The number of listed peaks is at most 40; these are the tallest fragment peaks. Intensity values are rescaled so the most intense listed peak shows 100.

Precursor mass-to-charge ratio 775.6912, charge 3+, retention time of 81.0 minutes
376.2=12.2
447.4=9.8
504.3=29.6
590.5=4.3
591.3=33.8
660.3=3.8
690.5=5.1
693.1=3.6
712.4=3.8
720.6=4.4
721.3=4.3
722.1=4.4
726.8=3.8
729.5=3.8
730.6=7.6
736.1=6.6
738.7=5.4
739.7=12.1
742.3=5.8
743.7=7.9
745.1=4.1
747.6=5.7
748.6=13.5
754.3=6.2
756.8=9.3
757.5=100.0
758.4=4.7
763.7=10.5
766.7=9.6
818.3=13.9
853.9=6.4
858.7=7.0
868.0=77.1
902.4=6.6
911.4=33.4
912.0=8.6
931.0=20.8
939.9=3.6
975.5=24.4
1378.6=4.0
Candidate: [+42.0106]-SESNSAEGSDRSEEQVSGAK[+229.1629] (0.90)
Modifications: acetylation on the N-terminus and a TMT 6/10/11-plex tag on K20; Calculated monoisotopic mass: 2324.0567 Da; Precursor mass error: -2.1 ppm; Intensity explained: 53%; Bond coverage: 8 of 19; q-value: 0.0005; Residues the ladder does not order: S1-D10, R11-E13
Peak labels: y1+ 376.2, y2+ 447.4, y3+ 504.3, y4+ 591.3, y5+ 690.5, y10++ 660.3, b13+ 1378.6, b14++ 754.3, b16++ 868.0, b17++ 911.4, b18++ 939.9, b19++ 975.5, b17-H2O++ 902.4, b18-H2O++ 931.0, y6+ or b15++ 818.3

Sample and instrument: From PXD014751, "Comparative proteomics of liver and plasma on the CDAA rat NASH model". Species: Rattus norvegicus. Liver homogenised, or plasma depleted of six abundant proteins; SDS denaturation, TCEP/iodoacetamide, acetone precipitation, trypsin/LysC digest, TMT labelling, high-pH reversed-phase fractionation into 8 fractions; nanoLC C18 75 cm, Orbitrap Fusion Lumos SPS-MS3. Sample conditions: strain: Han Wistar (RjHan:WI); time: 12 weeks on diet; diet: CDAA and CSAA animals mixed in one TMT plex. Proteolysis was carried out with trypsin. Which instrument and fragmentation? Orbitrap Fusion Lumos and CID. Fragment masses are of low resolution, good to about 0.5 m/z.